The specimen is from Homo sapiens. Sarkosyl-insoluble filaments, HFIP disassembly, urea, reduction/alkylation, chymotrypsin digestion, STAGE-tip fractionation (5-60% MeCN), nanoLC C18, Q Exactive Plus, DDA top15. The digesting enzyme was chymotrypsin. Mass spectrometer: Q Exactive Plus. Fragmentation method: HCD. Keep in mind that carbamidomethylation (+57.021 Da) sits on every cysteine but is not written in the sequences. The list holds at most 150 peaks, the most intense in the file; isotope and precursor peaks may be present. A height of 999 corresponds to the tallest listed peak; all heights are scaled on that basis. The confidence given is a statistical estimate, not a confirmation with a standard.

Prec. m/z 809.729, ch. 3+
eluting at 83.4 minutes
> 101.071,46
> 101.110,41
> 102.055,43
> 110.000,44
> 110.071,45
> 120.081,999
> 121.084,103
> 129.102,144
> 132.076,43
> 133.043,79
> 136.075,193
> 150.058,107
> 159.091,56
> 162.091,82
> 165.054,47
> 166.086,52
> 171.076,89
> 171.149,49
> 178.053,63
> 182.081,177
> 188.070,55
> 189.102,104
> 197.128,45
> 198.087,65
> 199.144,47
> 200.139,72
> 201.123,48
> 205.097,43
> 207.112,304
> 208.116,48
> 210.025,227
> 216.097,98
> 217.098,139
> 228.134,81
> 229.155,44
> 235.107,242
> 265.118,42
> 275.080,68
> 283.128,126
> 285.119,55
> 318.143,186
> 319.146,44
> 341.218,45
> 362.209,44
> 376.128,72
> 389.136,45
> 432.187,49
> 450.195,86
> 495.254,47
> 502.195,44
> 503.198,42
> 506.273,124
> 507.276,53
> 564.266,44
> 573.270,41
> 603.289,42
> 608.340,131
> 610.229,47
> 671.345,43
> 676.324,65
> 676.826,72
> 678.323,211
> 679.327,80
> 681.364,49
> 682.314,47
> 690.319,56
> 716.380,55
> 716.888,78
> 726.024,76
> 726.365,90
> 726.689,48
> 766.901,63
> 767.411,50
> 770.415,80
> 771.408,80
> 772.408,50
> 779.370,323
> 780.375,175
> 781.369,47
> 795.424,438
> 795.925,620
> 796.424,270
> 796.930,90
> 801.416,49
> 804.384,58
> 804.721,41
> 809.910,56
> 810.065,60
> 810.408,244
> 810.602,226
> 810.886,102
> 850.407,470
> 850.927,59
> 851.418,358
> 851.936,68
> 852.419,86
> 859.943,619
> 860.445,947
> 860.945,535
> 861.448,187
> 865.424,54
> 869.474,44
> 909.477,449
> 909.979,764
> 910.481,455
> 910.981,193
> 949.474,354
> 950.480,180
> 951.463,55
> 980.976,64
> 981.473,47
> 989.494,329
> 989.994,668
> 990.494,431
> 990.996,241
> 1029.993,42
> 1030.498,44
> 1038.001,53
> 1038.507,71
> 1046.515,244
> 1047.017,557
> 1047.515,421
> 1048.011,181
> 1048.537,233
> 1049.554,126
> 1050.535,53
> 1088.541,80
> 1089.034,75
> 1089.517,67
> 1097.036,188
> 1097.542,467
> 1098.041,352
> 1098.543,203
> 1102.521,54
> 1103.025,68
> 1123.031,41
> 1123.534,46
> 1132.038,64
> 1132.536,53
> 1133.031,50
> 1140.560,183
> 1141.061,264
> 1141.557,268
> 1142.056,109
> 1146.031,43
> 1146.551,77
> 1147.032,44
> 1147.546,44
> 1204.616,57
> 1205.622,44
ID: FSTNCVEGTARGVVVATGDRTVM (firm, 99%)
Molecular formula: C100H167N31O35S2
Cleavages seen: 15 of 22
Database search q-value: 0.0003
Precursor neutral mass: 2426.165 Da
Peptide ends: one end was not made by the enzyme
Fragment ions:
- Imm-E, 102.055
- Imm-F, 120.081
- Imm-F isotope, 121.084
- Imm-C(cam), 133.043
- y(1), 150.058
- internal VV-CO, 171.149
- internal TN-H2O, 198.087
- internal VV, 199.144
- internal TV, 201.123
- a(2), 207.112
- a(2) isotope, 208.116
- internal TN, 216.097
- b(2)-H2O, 217.098
- b(2), 235.107
- internal NC, 275.080
- b(3)-H2O, 318.143
- b(3)-H2O isotope, 319.146
- internal TNC, 376.128
- b(4)-H2O, 432.187
- b(4), 450.195
- y(4), 506.273
- y(4) isotope, 507.276
- y(5)-H2O, 603.289
- b(5), 610.229
- y(6), 678.323
- y(6) isotope, 679.327
- b(13)^2+, 690.319
- y(14)^2+, 716.380
- y(14)^2+ isotope, 716.888
- y(7), 779.370
- y(7) isotope, 780.375
- y(16)^2+, 795.424
- y(16)^2+ isotope, 795.925
- y(16)^2+ 2nd isotope, 796.424
- y(16)^2+ 3rd isotope, 796.930
- y(8), 850.407
- y(8) isotope, 851.418
- y(8) 2nd isotope, 852.419
- y(17)^2+, 859.943
- y(17)^2+ isotope, 860.445
- y(17)^2+ 2nd isotope, 860.945
- y(17)^2+ 3rd isotope, 861.448
- y(18)^2+, 909.477
- y(18)^2+ isotope, 909.979
- y(18)^2+ 2nd isotope, 910.481
- y(18)^2+ 3rd isotope, 910.981
- y(9), 949.474
- y(9) isotope, 950.480
- y(19)-NH3^2+, 980.976
- y(19)-NH3^2+ isotope, 981.473
- y(19)^2+, 989.494
- y(19)^2+ isotope, 989.994
- y(19)^2+ 2nd isotope, 990.494
- y(19)^2+ 3rd isotope, 990.996
- y(20)-NH3^2+, 1038.001
- y(20)-NH3^2+ isotope, 1038.507
- y(20)^2+, 1046.515
- y(20)^2+ isotope, 1047.017
- y(20)^2+ 2nd isotope, 1047.515
- y(20)^2+ 3rd isotope, 1048.011
- y(10), 1048.537
- y(21)^2+, 1097.036
- y(21)^2+ isotope, 1097.542
- y(21)^2+ 2nd isotope, 1098.041
- y(21)^2+ 3rd isotope, 1098.543
- y(22)-NH3^2+, 1132.038
- y(22)-NH3^2+ isotope, 1132.536
- y(22)-NH3^2+ 2nd isotope, 1133.031
- y(22)^2+, 1140.560
- y(22)^2+ isotope, 1141.061
- y(22)^2+ 2nd isotope, 1141.557
- y(22)^2+ 3rd isotope, 1142.056